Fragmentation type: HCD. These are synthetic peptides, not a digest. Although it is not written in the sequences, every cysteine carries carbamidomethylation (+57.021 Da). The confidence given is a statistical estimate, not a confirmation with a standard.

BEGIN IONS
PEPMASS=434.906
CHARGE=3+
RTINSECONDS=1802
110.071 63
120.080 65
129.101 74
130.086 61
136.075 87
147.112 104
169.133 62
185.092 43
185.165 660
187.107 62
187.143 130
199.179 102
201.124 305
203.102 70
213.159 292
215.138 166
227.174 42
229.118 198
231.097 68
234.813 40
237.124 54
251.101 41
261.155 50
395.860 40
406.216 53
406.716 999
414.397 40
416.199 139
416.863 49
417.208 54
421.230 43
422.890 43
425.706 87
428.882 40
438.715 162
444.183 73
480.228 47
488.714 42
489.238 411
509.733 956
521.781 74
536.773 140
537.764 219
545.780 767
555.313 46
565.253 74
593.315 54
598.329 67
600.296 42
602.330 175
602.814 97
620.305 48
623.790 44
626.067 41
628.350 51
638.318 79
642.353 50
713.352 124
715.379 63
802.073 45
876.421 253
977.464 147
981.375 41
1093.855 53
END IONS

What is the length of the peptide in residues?
Number of residues: 11.

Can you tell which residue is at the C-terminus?
Lysine, symbol K.

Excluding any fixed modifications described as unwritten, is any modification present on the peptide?
No modifications to list.

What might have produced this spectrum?
VLLTYDTHVNK
Confidence: near certain
Also possible: none found

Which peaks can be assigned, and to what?
147.11 = y1 +K | 261.16 = y2 +N | 598.33 = y5 +THV | 713.35 = y6 +D | 876.42 = y7 +Y | 438.72 = y7^2+ | 977.46 = y8 +T | 489.24 = y8^2+ | 545.78 = y9^2+ +L | 602.33 = y10^2+ +L | 213.16 = b2 +VL | 521.78 = b9^2+ | 129.10 = y1-H2O | 130.09 = y1-NH3 | 480.23 = y8-H2O^2+ | 536.77 = y9-H2O^2+ | 593.32 = y10-H2O^2+ | 185.17 = a2 | 187.14 = int LT-CO | 199.18 = int LL-CO | 215.14 = int LT | 227.17 = int LL | 110.07 = immonium H | 136.08 = immonium Y

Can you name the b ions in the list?
b2 and b9.

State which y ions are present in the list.
y1, y2, y5, y6, y7, y8, y9 and y10.